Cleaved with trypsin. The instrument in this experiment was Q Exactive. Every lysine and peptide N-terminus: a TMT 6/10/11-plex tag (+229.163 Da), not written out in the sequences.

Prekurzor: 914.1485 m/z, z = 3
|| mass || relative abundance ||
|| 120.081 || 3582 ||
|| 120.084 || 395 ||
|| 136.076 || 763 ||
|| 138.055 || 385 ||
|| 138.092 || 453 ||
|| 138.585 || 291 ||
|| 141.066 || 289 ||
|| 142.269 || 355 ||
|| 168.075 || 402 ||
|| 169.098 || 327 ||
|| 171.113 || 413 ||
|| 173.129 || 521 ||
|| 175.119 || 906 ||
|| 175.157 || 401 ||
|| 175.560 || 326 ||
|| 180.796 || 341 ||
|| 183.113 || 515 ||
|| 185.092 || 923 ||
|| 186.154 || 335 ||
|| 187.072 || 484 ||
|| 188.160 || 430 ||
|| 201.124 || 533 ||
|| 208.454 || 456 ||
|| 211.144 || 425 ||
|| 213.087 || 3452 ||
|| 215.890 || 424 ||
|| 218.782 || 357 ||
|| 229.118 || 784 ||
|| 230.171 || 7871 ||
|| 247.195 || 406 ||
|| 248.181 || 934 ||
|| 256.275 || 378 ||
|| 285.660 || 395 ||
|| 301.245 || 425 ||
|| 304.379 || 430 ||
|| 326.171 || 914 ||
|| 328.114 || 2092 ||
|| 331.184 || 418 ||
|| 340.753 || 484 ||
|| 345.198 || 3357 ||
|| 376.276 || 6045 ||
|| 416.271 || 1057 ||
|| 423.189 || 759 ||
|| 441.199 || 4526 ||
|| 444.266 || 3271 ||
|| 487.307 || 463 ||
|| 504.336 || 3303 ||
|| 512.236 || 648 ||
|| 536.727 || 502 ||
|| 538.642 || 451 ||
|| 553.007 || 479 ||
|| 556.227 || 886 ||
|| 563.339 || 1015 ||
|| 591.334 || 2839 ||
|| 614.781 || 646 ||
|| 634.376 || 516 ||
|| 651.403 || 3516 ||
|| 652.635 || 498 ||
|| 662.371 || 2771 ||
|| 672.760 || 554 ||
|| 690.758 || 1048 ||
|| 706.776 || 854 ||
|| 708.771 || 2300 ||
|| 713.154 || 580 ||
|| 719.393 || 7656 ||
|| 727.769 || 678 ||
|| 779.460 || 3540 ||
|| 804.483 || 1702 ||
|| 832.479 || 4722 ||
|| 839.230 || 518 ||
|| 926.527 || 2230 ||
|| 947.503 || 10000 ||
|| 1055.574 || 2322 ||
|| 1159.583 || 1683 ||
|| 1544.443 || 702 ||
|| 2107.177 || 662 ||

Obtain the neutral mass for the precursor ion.
The calculation (m/z − 1.00728) × 3 returns 2739.424 Da.

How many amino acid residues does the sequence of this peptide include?
Number of residues: 21.

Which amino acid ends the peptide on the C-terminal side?
Lysine, i.e. K.

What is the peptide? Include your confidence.
1) DVFAGIDPDLDAQVEFGAFQK 0.99

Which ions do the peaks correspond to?
947.50: b7 | 230.17: tag ion | 719.39: b5 | 376.28: y1 | 832.48: b6 | 441.20: int. IDPD | 120.08: imm(F) | 779.46: y5 | 651.40: y3 | 213.09: int. DP | 345.20: b1 | 504.34: y2 | 444.27: b2 | 591.33: b3 | 662.37: b4 | 1055.57: y7 | 926.53: y6 | 328.11: int. DPD | 804.48: a6 | 1159.58: b9 | 416.27: a2 | 563.34: a3 | 185.09: int. DP-CO | 326.17: int. IDP | 229.12: int. ID | 512.24: int. PDLDA | 201.12: int. ID-CO | 634.38: y3-NH3 | 187.07: int. DA | 487.31: y2-NH3 | 171.11: int. GI